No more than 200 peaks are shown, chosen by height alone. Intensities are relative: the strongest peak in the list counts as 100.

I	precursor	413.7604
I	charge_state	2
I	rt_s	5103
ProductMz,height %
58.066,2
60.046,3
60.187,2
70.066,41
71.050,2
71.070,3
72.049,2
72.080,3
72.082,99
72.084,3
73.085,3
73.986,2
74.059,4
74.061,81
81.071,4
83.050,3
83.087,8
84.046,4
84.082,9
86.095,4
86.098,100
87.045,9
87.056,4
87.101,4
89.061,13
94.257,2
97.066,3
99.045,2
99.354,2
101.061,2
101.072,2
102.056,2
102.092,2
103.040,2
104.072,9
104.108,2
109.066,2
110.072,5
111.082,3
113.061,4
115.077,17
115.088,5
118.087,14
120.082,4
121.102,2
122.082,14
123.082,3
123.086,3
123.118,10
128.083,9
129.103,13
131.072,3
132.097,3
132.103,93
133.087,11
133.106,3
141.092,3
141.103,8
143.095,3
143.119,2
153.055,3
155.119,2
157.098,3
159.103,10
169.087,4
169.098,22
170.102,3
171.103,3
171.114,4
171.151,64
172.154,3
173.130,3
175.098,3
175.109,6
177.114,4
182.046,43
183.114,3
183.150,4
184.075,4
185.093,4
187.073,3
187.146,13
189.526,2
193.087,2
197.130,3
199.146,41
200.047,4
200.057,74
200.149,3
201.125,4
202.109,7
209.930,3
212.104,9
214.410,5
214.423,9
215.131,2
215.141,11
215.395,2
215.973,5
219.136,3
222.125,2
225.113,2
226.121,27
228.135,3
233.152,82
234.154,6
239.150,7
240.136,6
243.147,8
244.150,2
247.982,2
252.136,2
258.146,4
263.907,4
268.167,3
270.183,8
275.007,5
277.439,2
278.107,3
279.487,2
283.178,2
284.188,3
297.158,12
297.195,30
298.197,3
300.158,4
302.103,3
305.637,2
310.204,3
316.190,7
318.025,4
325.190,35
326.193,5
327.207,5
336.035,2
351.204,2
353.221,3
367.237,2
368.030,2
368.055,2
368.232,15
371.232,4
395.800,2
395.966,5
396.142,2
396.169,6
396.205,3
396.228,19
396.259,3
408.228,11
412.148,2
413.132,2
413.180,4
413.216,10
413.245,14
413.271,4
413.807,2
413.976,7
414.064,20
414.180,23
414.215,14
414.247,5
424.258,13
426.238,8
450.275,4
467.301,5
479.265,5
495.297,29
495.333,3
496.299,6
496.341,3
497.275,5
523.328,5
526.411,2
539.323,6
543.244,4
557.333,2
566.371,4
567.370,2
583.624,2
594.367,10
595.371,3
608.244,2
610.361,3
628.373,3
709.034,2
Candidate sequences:
* VVAPAGVTL (0.99)
PTMs: none | Precursor mass error: +12.4 ppm | Bonds covered: 6 of 8 | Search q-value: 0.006 | Organism: Homo sapiens | Neutral mass: 825.506 Da | Order taken from the database: A5-G6
Annotated peaks:
* 70.066 = P immonium
* 71.070 = P immonium M+1
* 72.080 = V immonium
* 74.061 = T immonium
* 86.098 = L/I immonium
* 87.101 = L/I immonium M+1
* 132.103 = y1
* 133.106 = y1 M+1
* 171.151 = a2
* 172.154 = a2 M+1
* 199.146 = b2
* 200.149 = b2 M+1
* 215.141 = y2-H2O
* 226.121 = int PAG
* 228.135 = int AGV
* 233.152 = y2
* 234.154 = y2 M+1
* 240.136 = int APA
* 258.146 = int GVT
* 268.167 = int VAP
* 270.183 = b3
* 297.158 = int APAG
* 325.190 = int PAGV
* 326.193 = int PAGV M+1
* 367.237 = b4
* 371.232 = y4-H2O
* 426.238 = int PAGVT
* 467.301 = a6
* 495.297 = b6
* 496.299 = b6 M+1
* 539.323 = y6-H2O
* 557.333 = y6
* 566.371 = a7
* 567.370 = a7 M+1
* 594.367 = b7
* 595.371 = b7 M+1
* 610.361 = y7-H2O
* 628.373 = y7

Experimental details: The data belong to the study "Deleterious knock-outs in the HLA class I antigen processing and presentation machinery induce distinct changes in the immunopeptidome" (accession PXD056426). The sample derives from Homo sapiens. Sample details: strain: HAP1; material: cultured cells; extract: HLA class I immunopeptides (W6/32 immunoprecipitation). A protease was not used on the sample before the peptides were measured. Precursors were fragmented using HCD; instrument: Q Exactive HF.